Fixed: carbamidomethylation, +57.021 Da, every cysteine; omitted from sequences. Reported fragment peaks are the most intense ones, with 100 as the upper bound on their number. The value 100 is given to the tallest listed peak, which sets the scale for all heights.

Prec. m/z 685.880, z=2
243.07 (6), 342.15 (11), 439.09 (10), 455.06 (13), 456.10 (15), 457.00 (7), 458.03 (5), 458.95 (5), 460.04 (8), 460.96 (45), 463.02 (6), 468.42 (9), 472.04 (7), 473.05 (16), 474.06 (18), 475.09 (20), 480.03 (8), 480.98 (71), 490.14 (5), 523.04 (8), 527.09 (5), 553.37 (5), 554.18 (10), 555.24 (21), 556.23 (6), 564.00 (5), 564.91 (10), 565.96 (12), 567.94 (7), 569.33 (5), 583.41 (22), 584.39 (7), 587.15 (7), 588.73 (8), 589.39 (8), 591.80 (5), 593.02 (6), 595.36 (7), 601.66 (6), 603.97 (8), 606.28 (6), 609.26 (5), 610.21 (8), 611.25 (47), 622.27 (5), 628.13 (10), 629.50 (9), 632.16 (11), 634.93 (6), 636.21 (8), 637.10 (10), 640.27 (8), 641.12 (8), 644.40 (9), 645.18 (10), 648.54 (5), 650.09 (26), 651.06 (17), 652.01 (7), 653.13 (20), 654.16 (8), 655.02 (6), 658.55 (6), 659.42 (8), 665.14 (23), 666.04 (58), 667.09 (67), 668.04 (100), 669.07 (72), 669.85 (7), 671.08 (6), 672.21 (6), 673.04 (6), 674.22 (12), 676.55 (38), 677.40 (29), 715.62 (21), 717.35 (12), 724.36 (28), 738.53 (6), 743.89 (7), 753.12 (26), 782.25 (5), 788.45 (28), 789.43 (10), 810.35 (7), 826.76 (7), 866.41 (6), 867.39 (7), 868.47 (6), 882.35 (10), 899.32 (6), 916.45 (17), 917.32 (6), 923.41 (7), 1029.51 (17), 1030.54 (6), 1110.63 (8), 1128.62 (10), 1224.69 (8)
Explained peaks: y4 (474.06) | y5 (589.39) | y6 (717.35) | y7 (788.45) | y8 (916.45) | y9 (1029.51) | y10 (1128.62) | y10^2+ (564.91) | y11^2+ (629.50) | b2 (243.07) | b3 (342.15) | b4 (455.06) | b5 (583.41) | b11 (1224.69) | y10-H2O (1110.63) | b6-H2O (636.21) | a5 (555.24) | prec-H2O^2+ (676.55) | b5 isotope (584.39) | y7 isotope (789.43) | y8 isotope (917.32) | y9 isotope (1030.54)
Candidate sequences:
1. IEVLQAQDDLVK | high, 99%
PTMs: none; Intensity explained: 21%; Backbone bonds with an ion: 9 of 11; Measured neutral mass: 1369.745 Da; Residues whose order the peaks leave open: D9-V11

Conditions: Only two runs are present: one labelled as a control and one labelled 'PDSSalt', probably a salt treatment or a different sample type. The proteins were cleaved with trypsin. Precursors were fragmented using CID. Expect fragment mass errors of up to 0.5 m/z.